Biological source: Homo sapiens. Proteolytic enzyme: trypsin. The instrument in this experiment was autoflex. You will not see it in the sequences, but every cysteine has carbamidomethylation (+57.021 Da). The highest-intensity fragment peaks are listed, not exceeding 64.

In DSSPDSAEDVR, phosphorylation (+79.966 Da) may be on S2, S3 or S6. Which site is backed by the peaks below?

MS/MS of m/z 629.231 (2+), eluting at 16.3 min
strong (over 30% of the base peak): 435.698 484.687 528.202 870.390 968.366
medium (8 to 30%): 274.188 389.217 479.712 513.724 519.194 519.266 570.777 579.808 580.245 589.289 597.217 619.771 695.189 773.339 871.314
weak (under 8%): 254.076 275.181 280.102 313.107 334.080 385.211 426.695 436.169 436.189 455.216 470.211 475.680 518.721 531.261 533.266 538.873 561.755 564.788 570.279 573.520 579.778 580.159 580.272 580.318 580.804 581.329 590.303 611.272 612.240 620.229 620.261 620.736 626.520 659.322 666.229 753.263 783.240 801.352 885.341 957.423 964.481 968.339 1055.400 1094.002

With the modification on S6 there is a fit to y8²⁺ at 484.687, y7 at 871.314 and y8 at 968.366; with it on S3 there is not. S6 accounts for y8²⁺ at 484.687, y9²⁺ at 528.202 and y8 at 968.366, which S2 cannot do. The modification resides on S6; written in full, DSSPDS(+79.97)AEDVR.

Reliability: 0.99
Ions assigned: 274.188 is y2 | 389.217 is y3 | 589.289 is y5 | 871.314 is y7 | 968.366 is y8 | 484.687 is y8²⁺ | 1055.400 is y9 | 528.202 is y9²⁺ | 773.339 is y7-H3PO4 | 870.390 is y8-H3PO4 | 435.698 is y8-H3PO4²⁺ | 475.680 is y8-H2O²⁺ | 957.423 is y9-H3PO4 | 519.194 is y9-H2O²⁺ | 580.245 is precursor-H3PO4²⁺ | 620.229 is precursor-H2O²⁺ | 580.159 is internal PDS(+79.97)AE | 695.189 is internal PDS(+79.97)AED | 620.736 is precursor-H2O²⁺ M+1